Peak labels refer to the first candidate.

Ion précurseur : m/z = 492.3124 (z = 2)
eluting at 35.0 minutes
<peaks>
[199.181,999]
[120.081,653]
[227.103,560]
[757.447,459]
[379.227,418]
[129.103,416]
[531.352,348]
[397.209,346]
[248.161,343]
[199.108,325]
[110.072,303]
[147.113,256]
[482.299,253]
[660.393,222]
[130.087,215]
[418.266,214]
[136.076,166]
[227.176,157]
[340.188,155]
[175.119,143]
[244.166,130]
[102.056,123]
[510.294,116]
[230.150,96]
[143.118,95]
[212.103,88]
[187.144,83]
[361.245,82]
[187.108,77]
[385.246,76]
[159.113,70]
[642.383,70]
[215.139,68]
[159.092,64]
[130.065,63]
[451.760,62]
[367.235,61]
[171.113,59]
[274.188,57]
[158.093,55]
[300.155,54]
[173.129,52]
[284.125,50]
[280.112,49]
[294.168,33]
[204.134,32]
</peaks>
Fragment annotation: 147.113 (y1 +K) | 248.161 (y2 +T) | 361.245 (y3 +I) | 418.266 (y4 +G) | 531.352 (y5 +L) | 660.393 (y6 +E) | 757.447 (y7 +P) | 379.227 (y7(2+)) | 227.176 (b2 +IL) | 129.103 (y1-18) | 130.087 (y1-17) | 230.150 (y2-18) | 642.383 (y6-18) | 199.181 (a2) | 143.118 (int(LG-28)) | 171.113 (int(LG)) | 187.144 (int(IT-28)) | 199.108 (int(PE-28)) | 215.139 (int(IT)) | 227.103 (int(PE)) | 300.155 (int(ELG)) | 340.188 (int(LPE)) | 385.246 (int(LGIT)) | 397.209 (int(PELG)) | 510.294 (int(PELGI)) | 102.056 (imm(E))
Best candidate: ILPELGITK - confident
Modified residues: none
Molecular formula: C46H82N10O13
Theoretical neutral mass: 982.6063 Da
Error: +4.0 ppm
Share of listed intensity explained: 72%
Bonds covered: 7 of 8
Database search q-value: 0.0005

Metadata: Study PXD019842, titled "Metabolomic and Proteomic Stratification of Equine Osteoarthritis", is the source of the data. The sample was prepared from Equus caballus. Synovial fluid from horses with varying osteoarthritis severity was analysed by label-free proteomics, both native and after ProteoMiner depletion. The study aims to find protein markers that stratify osteoarthritis severity. The sample: material: synovial fluid; extract: native (no depletion). Digested with trypsin. Acquisition instrument: Q Exactive.